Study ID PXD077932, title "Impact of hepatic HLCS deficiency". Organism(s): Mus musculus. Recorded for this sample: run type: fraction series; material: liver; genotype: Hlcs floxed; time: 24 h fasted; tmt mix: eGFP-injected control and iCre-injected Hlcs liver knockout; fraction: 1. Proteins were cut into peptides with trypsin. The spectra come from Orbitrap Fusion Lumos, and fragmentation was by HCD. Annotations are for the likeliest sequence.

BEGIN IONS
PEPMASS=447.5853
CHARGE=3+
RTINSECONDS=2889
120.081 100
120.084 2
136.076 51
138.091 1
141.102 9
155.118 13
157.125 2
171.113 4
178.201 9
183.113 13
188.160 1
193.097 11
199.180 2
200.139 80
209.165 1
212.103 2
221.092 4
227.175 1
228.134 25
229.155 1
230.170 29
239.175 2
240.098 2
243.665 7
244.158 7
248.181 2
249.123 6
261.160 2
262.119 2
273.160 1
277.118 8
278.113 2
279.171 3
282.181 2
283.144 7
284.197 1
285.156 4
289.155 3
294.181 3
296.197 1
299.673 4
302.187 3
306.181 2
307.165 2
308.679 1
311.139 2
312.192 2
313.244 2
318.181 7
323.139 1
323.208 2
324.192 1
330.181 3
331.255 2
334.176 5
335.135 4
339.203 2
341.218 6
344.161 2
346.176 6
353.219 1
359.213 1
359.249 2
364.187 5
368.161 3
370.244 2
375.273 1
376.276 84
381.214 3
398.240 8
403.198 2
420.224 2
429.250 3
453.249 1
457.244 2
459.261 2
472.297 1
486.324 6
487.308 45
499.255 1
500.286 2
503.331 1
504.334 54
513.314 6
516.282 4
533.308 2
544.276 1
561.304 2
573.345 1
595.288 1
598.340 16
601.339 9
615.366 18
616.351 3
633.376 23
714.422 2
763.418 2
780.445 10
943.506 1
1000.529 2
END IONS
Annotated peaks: 376.28 is y1+, 504.33 is y2+, 633.38 is y3+, 780.45 is y4+, 943.51 is y5+, 1000.53 is y6+, 228.13 is b2+, 341.22 is b3+, 398.24 is b4+, 561.30 is b5+, 359.25 is y1-NH3+, 486.32 is y2-H2O+, 487.31 is y2-NH3+, 244.16 is y2-NH3++, 615.37 is y3-H2O+, 616.35 is y3-NH3+, 308.68 is y3-NH3++, 763.42 is y4-NH3+, 323.21 is b3-H2O+, 324.19 is b3-NH3+, 381.21 is b4-NH3+, 544.28 is b5-NH3+, 200.14 is a2+, 370.24 is a4+, 533.31 is a5+, 171.11 is internal-IG, 193.10 is internal-GY-CO, 199.18 is internal-II-CO, 221.09 is internal-GY, 227.18 is internal-II, 249.12 is internal-FE-CO, 277.12 is internal-FE, 283.14 is internal-YF-CO, 284.20 is internal-IIG, 311.14 is internal-YF, 334.18 is internal-IGY, 368.16 is internal-GYF, 120.08 is immonium F, 136.08 is immonium Y, 230.17 is cleaved tag
Potential peptides:
1) NIIGYFEQK[+229.1629], 99%
Theoretical neutral mass: 1339.7339 Da | Mass error: +0.1 ppm | Explained intensity: 76% | Cleavages seen: 7 of 8 | Source protein: Endoplasmic reticulum resident protein 44 (Erp44, Q9D1Q6) | Position in protein: 162-170 | Organism: Mus musculus | Measured neutral mass: 1339.734 Da | Residues whose order the peaks leave open: N1-I2